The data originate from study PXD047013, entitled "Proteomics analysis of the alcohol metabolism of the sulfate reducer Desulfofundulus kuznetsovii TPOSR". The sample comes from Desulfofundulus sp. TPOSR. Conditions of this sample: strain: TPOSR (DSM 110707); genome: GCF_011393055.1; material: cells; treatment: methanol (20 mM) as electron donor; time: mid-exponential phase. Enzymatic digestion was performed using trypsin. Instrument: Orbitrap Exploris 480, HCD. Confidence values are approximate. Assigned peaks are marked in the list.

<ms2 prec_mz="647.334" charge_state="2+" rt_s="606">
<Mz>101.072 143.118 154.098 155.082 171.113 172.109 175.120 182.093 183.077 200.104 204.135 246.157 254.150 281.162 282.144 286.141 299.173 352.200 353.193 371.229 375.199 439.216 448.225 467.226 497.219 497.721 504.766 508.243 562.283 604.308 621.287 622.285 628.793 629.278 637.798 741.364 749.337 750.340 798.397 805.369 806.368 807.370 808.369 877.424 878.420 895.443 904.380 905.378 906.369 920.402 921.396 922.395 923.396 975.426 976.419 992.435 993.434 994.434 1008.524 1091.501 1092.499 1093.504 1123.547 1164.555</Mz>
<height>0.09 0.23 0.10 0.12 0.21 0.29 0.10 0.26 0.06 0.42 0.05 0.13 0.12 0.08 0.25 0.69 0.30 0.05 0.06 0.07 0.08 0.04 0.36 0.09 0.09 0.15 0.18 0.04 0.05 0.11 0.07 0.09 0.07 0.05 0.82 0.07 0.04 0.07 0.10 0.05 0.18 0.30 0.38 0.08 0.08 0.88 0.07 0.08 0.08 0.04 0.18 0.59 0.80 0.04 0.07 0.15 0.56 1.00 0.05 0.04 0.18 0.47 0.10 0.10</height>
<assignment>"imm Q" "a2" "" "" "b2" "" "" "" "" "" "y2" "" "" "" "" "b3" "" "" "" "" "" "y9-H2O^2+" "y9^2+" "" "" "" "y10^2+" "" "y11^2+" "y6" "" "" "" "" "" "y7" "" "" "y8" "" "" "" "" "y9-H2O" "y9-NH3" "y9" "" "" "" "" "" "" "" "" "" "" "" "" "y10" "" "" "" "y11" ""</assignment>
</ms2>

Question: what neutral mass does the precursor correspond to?
A neutral mass of 1292.653 Da follows from (m/z − 1.00728) × 2.

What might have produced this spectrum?
AVDLPGHGQSQGK (confident, 99%)

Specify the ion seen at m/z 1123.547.
The m/z 1123.547 peak is y11, meaning the last 11 residues (DLPGHGQSQGK), charge 1+.

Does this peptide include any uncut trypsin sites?
The peptide contains none.

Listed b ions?
b2 and b3.